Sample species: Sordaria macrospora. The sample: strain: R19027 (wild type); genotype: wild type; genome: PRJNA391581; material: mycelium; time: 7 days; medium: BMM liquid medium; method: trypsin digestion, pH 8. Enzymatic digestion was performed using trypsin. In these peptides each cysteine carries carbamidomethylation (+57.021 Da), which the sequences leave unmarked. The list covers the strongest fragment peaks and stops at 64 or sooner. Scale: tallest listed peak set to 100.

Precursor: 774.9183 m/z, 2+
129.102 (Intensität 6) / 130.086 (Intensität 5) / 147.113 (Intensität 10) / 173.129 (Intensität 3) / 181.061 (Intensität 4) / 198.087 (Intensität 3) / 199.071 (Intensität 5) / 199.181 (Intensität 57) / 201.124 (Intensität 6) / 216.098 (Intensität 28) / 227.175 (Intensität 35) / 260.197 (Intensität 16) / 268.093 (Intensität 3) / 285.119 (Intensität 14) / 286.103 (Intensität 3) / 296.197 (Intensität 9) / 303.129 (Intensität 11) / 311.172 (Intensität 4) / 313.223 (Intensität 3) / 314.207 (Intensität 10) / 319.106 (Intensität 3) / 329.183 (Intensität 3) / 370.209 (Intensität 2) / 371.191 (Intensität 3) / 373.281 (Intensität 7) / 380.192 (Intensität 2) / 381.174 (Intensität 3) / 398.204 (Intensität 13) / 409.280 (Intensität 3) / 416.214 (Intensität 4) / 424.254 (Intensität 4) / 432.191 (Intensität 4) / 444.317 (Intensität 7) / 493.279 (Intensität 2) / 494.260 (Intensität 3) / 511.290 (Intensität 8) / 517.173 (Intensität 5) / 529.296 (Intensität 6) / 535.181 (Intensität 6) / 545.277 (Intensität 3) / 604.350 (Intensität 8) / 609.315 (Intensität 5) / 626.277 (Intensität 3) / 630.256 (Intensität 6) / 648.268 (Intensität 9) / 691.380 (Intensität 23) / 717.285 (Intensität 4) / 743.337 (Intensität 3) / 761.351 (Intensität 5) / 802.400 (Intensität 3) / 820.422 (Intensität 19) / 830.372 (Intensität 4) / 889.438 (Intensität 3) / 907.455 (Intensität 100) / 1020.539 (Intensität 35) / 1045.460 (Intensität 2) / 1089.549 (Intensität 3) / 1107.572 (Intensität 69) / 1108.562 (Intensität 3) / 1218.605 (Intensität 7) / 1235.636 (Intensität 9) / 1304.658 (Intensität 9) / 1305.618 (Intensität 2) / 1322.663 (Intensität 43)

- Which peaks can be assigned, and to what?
  147.113 -> y1, 260.197 -> y2, 373.281 -> y3, 444.317 -> y4, 604.350 -> y5, 691.380 -> y6, 820.422 -> y7, 907.455 -> y8, 1020.539 -> y9, 1107.572 -> y10, 1235.636 -> y11, 1322.663 -> y12, 227.175 -> b2, 314.207 -> b3, 529.296 -> b5, 129.102 -> y1-H2O, 130.086 -> y1-NH3, 889.438 -> y8-H2O, 1218.605 -> y11-NH3, 609.315 -> y11-H2O++, 1304.658 -> y12-H2O, 296.197 -> b3-H2O, 424.254 -> b4-H2O, 511.290 -> b5-H2O, 199.181 -> a2, 173.129 -> LS-CO internal, 198.087 -> SQ-H2O internal, 201.124 -> LS internal, 216.098 -> SQ internal, 285.119 -> SQS-H2O internal, 303.129 -> SQS internal, 311.172 -> LSQ-H2O internal, 319.106 -> SCA internal, 329.183 -> LSQ internal, 416.214 -> LSQS internal, 432.191 -> SCAI internal

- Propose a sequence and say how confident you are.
  LLSQSISESCAILK [99%]

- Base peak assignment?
  The m/z 907.455 peak is y8, meaning the last 8 residues (SESCAILK), charge 1+.

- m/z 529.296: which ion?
  The ion b5 gives the peak at m/z 529.296; it corresponds to the first 5 residues (LLSQS), charge 1+.

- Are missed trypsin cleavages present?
  Missed cleavages: none.